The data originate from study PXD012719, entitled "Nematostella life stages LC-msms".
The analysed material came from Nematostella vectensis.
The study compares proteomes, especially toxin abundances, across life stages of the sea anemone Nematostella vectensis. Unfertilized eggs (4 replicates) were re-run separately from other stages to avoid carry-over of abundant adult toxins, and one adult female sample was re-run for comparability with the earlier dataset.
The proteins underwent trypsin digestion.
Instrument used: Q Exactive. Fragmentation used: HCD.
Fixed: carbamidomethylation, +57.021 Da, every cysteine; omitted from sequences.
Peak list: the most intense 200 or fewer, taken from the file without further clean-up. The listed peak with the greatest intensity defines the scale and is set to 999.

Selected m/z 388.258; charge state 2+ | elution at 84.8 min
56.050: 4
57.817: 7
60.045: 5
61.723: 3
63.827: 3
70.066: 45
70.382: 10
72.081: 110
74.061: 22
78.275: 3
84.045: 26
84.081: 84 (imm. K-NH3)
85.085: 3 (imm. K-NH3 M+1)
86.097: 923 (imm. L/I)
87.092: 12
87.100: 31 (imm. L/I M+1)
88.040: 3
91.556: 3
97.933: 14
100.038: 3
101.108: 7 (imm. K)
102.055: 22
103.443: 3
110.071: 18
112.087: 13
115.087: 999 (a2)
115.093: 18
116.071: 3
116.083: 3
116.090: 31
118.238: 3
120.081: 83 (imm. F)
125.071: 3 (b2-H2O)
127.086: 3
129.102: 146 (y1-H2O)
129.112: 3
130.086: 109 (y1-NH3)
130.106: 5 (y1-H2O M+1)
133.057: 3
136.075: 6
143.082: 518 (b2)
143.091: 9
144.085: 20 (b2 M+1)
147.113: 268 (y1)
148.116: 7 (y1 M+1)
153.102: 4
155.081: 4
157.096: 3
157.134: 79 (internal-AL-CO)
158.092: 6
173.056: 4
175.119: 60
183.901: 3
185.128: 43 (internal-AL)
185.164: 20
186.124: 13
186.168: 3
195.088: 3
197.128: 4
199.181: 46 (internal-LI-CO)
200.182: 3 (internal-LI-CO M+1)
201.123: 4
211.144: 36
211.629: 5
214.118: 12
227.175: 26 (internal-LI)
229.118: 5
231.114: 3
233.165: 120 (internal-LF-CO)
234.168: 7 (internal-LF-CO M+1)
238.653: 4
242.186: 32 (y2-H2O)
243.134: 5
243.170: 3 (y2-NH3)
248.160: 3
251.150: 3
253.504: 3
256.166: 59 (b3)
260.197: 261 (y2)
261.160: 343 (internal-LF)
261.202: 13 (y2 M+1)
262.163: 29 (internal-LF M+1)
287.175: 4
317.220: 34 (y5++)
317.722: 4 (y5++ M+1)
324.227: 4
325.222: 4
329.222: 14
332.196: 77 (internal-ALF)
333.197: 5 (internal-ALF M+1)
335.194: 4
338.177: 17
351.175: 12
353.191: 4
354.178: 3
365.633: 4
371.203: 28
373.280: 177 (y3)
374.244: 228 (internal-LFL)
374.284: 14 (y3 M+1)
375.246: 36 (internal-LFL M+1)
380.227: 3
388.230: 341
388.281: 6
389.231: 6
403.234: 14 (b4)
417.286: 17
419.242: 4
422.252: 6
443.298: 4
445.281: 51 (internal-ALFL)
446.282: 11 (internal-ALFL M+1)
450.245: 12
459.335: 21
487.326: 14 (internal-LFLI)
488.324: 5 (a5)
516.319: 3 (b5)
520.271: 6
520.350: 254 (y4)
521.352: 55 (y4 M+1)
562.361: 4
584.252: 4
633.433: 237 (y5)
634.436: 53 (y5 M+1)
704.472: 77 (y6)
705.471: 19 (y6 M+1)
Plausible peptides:
  AALFLIK: firm, 99%
Formula: C39H66N8O8
Calculated mass: 774.5004 Da
Explained intensity: 83%
Cleavages seen: 6 of 6
Protein's organism: Nematostella vectensis
Observed mass: 774.501 Da